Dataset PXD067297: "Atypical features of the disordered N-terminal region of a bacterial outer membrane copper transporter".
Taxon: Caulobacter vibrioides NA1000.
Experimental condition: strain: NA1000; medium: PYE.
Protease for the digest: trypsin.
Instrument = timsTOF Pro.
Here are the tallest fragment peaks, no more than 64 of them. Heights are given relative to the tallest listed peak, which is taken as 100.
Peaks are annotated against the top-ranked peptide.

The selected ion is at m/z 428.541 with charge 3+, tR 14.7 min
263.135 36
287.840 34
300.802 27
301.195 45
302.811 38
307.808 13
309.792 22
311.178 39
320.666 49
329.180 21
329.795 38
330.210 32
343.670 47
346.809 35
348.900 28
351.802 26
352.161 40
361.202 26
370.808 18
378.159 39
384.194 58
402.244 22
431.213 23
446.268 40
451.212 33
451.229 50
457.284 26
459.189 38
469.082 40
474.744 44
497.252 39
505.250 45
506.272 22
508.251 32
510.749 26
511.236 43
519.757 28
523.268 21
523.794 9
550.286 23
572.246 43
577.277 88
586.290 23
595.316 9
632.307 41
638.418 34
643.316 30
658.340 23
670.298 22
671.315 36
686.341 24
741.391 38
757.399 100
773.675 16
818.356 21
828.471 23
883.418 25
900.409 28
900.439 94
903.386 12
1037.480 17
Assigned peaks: 384.194 (y3+ +HVE) | 818.356 (y7+) | 523.268 (b5+) | 686.341 (b6+ +Y) | 343.670 (b6++) | 900.439 (b8+ +VD) | 1037.480 (b9+ +H) | 311.178 (b3-H2O+) | 505.250 (b5-H2O+) | 883.418 (b8-NH3+) | 301.195 (a3+) | 658.340 (a6+)
Rank 1: RATHGYVDHVE
P(correct): 95%
Alternative assignments: nothing close
Elemental formula: C55H82N18O18
Calculated mass: 1282.6054 Da
Intensity explained: 22%
Cleavages seen: 5 of 10
Protein's organism: Caulobacter vibrioides
Specificity: one end was not made by the enzyme
Stretches of unproven order: R1-H4, V7-D8, V10-E11